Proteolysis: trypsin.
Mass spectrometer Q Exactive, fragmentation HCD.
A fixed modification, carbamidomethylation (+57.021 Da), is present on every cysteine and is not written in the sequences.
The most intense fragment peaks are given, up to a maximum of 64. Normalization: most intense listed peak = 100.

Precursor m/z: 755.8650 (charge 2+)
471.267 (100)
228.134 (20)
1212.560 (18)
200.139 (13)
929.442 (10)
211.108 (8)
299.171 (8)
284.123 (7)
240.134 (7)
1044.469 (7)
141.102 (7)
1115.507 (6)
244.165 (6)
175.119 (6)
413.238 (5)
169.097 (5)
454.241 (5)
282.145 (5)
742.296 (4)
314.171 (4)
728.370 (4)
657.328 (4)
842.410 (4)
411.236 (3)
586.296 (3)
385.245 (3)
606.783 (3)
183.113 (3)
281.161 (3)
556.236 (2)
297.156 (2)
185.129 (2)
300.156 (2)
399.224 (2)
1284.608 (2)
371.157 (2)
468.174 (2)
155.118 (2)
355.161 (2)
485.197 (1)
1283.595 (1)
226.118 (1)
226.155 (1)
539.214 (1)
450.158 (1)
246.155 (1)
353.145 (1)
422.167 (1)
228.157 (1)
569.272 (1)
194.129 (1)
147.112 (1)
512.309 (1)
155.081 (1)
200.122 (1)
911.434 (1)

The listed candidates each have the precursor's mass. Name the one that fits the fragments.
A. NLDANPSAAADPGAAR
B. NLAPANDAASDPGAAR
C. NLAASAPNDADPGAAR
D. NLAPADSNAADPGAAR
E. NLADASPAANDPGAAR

D fits best.

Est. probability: 0.99
Fragment assignments: {"471.267": "y5", "228.134": "b2", "1212.560": "y13", "200.139": "a2", "929.442": "y10", "211.108": "b2-NH3", "299.171": "b3", "284.123": "int PAD", "240.134": "int APA", "1044.469": "y11", "141.102": "int AP-CO", "1115.507": "y12", "175.119": "y1", "169.097": "int AP", "454.241": "y5-NH3", "282.145": "b3-NH3", "728.370": "y8", "657.328": "y7", "842.410": "y9", "586.296": "y6", "606.783": "y13²⁺", "281.161": "b3-H2O", "556.236": "int PADSNA", "297.156": "int PGAA", "185.129": "int LA", "1284.608": "y14 isotope", "371.157": "int PADS", "355.161": "int APAD", "485.197": "int PADSN", "1283.595": "y14", "226.118": "int PGA", "246.155": "y2", "569.272": "y6-NH3", "155.081": "int PG", "911.434": "y10-H2O"}